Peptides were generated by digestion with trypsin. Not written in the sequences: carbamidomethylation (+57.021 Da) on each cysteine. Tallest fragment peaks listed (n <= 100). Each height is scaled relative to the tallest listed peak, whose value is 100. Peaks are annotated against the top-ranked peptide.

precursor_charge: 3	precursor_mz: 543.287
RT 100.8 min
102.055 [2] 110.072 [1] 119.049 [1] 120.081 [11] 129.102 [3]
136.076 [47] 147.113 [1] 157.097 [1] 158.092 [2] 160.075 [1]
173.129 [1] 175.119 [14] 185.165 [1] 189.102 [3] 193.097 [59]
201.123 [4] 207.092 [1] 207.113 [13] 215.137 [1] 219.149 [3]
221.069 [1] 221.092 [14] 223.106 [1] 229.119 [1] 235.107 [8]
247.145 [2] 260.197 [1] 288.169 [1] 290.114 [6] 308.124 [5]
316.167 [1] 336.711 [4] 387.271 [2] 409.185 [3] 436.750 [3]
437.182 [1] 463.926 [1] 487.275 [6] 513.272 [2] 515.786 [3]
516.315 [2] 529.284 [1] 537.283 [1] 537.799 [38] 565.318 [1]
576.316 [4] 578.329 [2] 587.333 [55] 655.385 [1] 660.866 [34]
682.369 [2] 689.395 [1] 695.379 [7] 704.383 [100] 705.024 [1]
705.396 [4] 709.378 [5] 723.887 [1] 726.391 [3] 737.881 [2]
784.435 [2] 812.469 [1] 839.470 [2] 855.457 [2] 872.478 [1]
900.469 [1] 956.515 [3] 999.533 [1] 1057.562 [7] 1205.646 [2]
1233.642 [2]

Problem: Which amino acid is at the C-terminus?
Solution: The residue is arginine (R).

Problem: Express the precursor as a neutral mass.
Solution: Result 1626.839 Da; calc: (m/z − 1.00728) × 3.

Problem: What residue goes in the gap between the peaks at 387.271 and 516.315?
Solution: For a gap of 129.044, the match is glutamate (E), with residue mass 129.043.

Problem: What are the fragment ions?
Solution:
| m/z | ion |
|---|---|
| 704.383 | y12^2 |
| 193.097 | a2 |
| 587.333 | y10^2 |
| 136.076 | imm Y |
| 537.799 | y9^2 |
| 660.866 | y11^2 |
| 175.119 | y1 |
| 221.092 | b2 |
| 207.113 | internal-SF-CO |
| 120.081 | imm F |
| 235.107 | internal-SF |
| 695.379 | y12-H2O^2 |
| 1057.562 | y9-NH3 |
| 487.275 | y8^2 |
| 290.114 | b3-H2O |
| 308.124 | b3 |
| 336.711 | y5^2 |
| 201.123 | internal-VT |
| 436.750 | y7^2 |
| 956.515 | y8-NH3 |
| 219.149 | internal-FV-CO |
| 578.329 | y10-H2O^2 |
| 247.145 | internal-FV |
| 158.092 | y1-NH3 |
| 387.271 | y3 |
| 102.055 | imm E |
| 784.435 | y6-NH3 |
| 516.315 | y4 |
| 437.182 | b4-H2O |
| 173.129 | internal-VT-CO |
| 655.385 | y5-NH3 |
| 529.284 | y9-NH3^2 |
| 537.283 | precursor-H2O^3 |

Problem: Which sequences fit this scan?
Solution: GYSFVTTAEREIVR - almost certain, 99%